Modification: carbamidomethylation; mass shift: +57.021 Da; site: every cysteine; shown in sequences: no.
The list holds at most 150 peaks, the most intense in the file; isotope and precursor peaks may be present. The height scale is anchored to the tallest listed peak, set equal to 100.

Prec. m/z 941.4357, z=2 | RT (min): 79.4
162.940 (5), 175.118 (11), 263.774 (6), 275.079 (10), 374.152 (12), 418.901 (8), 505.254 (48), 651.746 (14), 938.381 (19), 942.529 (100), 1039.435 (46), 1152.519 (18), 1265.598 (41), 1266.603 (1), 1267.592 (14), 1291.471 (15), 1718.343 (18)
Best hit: GSVCNVLLTSCADGICR, 90%
Modified residues: only the fixed ones
Chemical formula: C74H128N24O27S3
Theoretical neutral mass: 1880.8543 Da
Share of listed intensity explained: 54%
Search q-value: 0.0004
Observed mass: 1880.857 Da
Stretches of unproven order: G1-V6, S10-D13, G14-C16
Marked peaks: y1 175.118, CN internal 275.079, VCN internal 374.152, y4 505.254, y8 938.381, y9 1039.435, y10 1152.519, y11 1265.598, y11 iso1 1266.603

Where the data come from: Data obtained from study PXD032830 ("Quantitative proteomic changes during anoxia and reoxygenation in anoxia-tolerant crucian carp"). Sample details: organism: Carassius carassius. The protease here was trypsin. Instrument of acquisition: Q Exactive.